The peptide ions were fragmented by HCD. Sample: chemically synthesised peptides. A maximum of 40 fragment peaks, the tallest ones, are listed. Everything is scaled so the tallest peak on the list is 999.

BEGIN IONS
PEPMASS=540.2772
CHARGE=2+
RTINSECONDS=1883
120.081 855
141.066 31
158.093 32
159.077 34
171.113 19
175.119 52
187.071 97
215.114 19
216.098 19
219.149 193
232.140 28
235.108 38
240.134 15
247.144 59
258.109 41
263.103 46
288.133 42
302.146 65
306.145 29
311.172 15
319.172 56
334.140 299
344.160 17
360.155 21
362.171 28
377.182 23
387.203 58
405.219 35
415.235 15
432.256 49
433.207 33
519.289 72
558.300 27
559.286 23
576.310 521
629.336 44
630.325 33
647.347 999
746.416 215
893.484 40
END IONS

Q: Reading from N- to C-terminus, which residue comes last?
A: R, that is, arginine.

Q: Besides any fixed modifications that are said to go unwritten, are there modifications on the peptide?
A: None.

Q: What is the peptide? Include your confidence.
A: ADFVAGSLSGR
Probability correct: 99%

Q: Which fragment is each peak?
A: {"175.119": "y1", "232.140": "y2", "319.172": "y3", "432.256": "y4", "519.289": "y5", "576.310": "y6", "647.347": "y7", "746.416": "y8", "893.484": "y9", "187.071": "b2", "334.140": "b3", "433.207": "b4", "158.093": "y1-NH3", "215.114": "y2-NH3", "302.146": "y3-NH3", "415.235": "y4-NH3", "558.300": "y6-H2O", "559.286": "y6-NH3", "629.336": "y7-H2O", "630.325": "y7-NH3", "159.077": "a2", "306.145": "a3", "171.113": "internal VA", "216.098": "internal AGS", "219.149": "internal FV-CO", "235.108": "internal DF-CO", "247.144": "internal FV", "263.103": "internal DF", "362.171": "internal DFV", "120.081": "imm F"}

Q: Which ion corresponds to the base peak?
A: m/z 647.347 = y7; the last 7 residues (AGSLSGR), charge 1+.

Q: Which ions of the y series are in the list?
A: y1, y2, y3, y4, y5, y6, y7, y8 and y9.

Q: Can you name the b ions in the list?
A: b2, b3 and b4.

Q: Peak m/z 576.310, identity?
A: m/z 576.310 is assigned as y6, that is, the last 6 residues (GSLSGR), charge 1+.